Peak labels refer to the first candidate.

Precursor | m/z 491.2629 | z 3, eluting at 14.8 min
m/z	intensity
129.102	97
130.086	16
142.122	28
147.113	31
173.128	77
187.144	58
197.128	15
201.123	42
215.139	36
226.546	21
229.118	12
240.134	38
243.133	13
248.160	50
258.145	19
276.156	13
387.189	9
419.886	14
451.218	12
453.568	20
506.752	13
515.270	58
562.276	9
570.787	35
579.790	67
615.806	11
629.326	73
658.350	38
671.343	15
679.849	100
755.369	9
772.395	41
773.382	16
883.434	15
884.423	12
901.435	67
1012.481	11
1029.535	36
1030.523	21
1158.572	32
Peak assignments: 147.11 = y(1) +K, 276.16 = y(2) +E, 658.35 = y(5) +PRE, 772.40 = y(6) +N, 901.44 = y(7) +E, 451.22 = y(7)^2, 1029.54 = y(8) +K, 515.27 = y(8)^2, 1158.57 = y(9) +E, 579.79 = y(9)^2, 629.33 = y(10)^2 +V, 419.89 = y(10)^3, 679.85 = y(11)^2 +T, 453.57 = y(11)^3, 215.14 = b(2) +IT, 129.10 = y(1)-18, 130.09 = y(1)-17, 258.15 = y(2)-18, 387.19 = y(3)-18, 755.37 = y(6)-17, 883.43 = y(7)-18, 506.75 = y(8)-17^2, 570.79 = y(9)-18^2, 197.13 = b(2)-18, 187.14 = a(2), 173.13 = int(TV-28), 201.12 = int(TV), 229.12 = int(VE)
Peptide: ITVEKENPREEK (confidence 0.99)
Mods: none
Elemental formula: C62H106N18O23
Mass error: -0.6 ppm
Backbone bonds with an ion: 9 of 11
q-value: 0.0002
Protein match: Transglutaminase-like enzyme, predicted cysteine protease (Ferpe_2004, H9UEV9)
Taxon: Fervidobacterium pennivorans
Precursor neutral mass: 1470.767 Da
Order not fixed by the main ion series: P8-E10

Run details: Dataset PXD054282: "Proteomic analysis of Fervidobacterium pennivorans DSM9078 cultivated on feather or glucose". Sample organism: Fervidobacterium pennivorans DSM 9078. The sample: strain: DSM 9078; genome: CP003260. Peptides were produced with trypsin as the protease. What were the spectra measured on? Orbitrap Exploris 480.